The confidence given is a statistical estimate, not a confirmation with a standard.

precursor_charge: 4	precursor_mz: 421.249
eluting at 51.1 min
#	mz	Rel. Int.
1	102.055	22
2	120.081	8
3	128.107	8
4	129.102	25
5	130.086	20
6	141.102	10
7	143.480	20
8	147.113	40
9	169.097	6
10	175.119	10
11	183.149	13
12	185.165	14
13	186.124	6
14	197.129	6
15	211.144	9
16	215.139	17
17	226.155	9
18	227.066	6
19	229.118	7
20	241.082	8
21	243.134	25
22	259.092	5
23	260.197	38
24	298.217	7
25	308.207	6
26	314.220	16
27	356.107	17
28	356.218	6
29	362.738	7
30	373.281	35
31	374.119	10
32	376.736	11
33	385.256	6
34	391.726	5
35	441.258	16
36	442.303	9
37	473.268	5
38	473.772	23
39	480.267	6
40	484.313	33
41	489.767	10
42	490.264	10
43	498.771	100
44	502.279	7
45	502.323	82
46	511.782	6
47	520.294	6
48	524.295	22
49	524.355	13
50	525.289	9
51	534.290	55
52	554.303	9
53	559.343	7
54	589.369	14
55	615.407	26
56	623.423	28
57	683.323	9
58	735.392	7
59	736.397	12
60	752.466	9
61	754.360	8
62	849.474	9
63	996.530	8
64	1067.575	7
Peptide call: [+57.0215]-KKPLVEEDALEILK - 0.45 / K[+57.0215]KPLVEEDALEILK - 0.40
The doubt is over which residue is modified.
Protein: Condensin complex subunit capg-1 (capg-1, G5EFJ4) | Residues: 1101-1114 | Taxon: Caenorhabditis elegans
Ions assigned for the leading candidate:
102.055,E immonium
129.102,y1-H2O
130.086,y1-NH3
147.113,y1
183.149,int(PL-CO)
186.124,b1
211.144,int(PL)
215.139,int(LE-CO)
226.155,int(KP)
229.118,int(VE)
241.082,int(EE-H2O)
243.134,int(LE)
259.092,int(EE)
260.197,y2
308.207,y5(2+)
314.220,b2
356.107,int(EED-H2O)
356.218,int(LEI)
373.281,y3
374.119,int(EED)
376.736,b6(2+)
441.258,b7(2+)
484.313,y4-H2O
489.767,b8-H2O(2+)
498.771,b8(2+)
502.323,y4
524.355,b4
525.289,b9-H2O(2+)
534.290,b9(2+)
615.407,y5
623.423,b5
683.323,int(PLVEED)
752.466,b6
996.530,b8
1067.575,b9

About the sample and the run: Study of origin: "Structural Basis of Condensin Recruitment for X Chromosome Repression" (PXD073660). The biological material was derived from Caenorhabditis elegans. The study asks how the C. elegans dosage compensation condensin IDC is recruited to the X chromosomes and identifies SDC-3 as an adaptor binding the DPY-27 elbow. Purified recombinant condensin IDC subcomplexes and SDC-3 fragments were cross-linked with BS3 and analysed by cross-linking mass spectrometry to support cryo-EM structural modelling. Sample conditions: treatment: BS3 cross-linking; dose: 0.5 mM BS3; extract: in-gel trypsin digest of cross-linked bands. Proteolysis: trypsin. Source instrument: Orbitrap Ascend.